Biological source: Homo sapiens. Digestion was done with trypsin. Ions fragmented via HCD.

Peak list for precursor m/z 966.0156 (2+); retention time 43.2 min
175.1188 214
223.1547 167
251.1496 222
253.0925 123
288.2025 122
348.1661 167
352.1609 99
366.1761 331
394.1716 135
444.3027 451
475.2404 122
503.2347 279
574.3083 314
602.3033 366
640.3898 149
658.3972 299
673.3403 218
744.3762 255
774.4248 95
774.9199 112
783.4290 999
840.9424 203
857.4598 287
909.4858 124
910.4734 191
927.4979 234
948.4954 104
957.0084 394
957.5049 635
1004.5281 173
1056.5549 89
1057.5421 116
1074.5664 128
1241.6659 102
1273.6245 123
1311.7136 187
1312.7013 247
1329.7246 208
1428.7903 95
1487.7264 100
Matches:
1. HLDHVAALFPGDVDRLR | 0.99
Mods: none
Intensity explained: 97%
Taxon: Homo sapiens
Residues the ladder does not order: H1-L2, P10-D12, V13-D14
Peaks accounted for: {"783.4290": "y14++", "957.5049": "p-NH3++", "444.3027": "y3", "957.0084": "p-H2O++", "602.3033": "b5", "366.1761": "b3", "574.3083": "a5", "658.3972": "y5", "857.4598": "b8", "503.2347": "b4", "744.3762": "b7", "1312.7013": "y12-NH3", "927.4979": "y8", "251.1496": "b2", "673.3403": "b6", "175.1188": "y1", "1329.7246": "y12", "840.9424": "y15++", "910.4734": "y8-NH3", "1311.7136": "y12-H2O", "1004.5281": "b9", "223.1547": "a2", "348.1661": "b3-H2O", "640.3898": "y5-H2O", "1074.5664": "y9", "909.4858": "y8-H2O", "1273.6245": "b12", "253.0925": "int. DH", "288.2025": "y2", "475.2404": "a4", "1057.5421": "y9-NH3", "774.9199": "y14-NH3++", "1241.6659": "y11-NH3", "1487.7264": "b14", "352.1609": "int. DHV", "774.4248": "y14-H2O++", "1428.7903": "y13", "1056.5549": "y9-H2O"}